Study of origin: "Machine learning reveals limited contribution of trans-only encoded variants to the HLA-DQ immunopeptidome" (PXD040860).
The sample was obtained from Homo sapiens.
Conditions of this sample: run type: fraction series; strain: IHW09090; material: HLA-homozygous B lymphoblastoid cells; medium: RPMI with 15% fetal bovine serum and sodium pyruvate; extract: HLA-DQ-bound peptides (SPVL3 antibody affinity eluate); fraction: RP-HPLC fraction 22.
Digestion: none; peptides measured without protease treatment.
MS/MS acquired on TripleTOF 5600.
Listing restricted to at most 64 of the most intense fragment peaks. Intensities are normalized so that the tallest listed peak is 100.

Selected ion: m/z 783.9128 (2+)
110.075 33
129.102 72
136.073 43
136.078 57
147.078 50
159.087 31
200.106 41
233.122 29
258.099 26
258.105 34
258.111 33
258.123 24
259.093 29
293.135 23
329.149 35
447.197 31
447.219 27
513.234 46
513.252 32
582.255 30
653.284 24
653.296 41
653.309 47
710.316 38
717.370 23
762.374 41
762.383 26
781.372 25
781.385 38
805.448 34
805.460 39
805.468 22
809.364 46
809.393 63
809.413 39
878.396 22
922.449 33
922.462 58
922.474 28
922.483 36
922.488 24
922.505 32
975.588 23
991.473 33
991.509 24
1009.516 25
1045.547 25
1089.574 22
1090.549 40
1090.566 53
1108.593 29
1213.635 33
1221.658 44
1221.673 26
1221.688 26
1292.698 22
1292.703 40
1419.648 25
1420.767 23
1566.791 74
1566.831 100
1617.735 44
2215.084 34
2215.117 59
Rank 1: LSDEHAGVISVLAQQ
Confidence: firm
Alternative assignments: nothing close
Theoretical neutral mass: 1565.8049 Da
Precursor error: +3.9 ppm
Explained intensity: 31%
Bond coverage: 10 of 14
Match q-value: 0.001
Protein match: Ragulator complex protein LAMTOR5 (LAMTOR5, O43504)
Precursor neutral mass: 1565.811 Da
Peaks accounted for: 1566.831: parent, 809.393: b8, 922.462: b9, 147.078: y1, 1221.658: b12, 1090.549: b11-H2O, 710.316: b7, 781.385: a8, 329.149: y3-NH3, 991.473: b10-H2O, 258.111: y2-NH3, 110.075: immonium H, 582.255: b5, 1108.593: b11, 1009.516: b10, 653.284: b6, 1420.767: b14, 1292.698: b13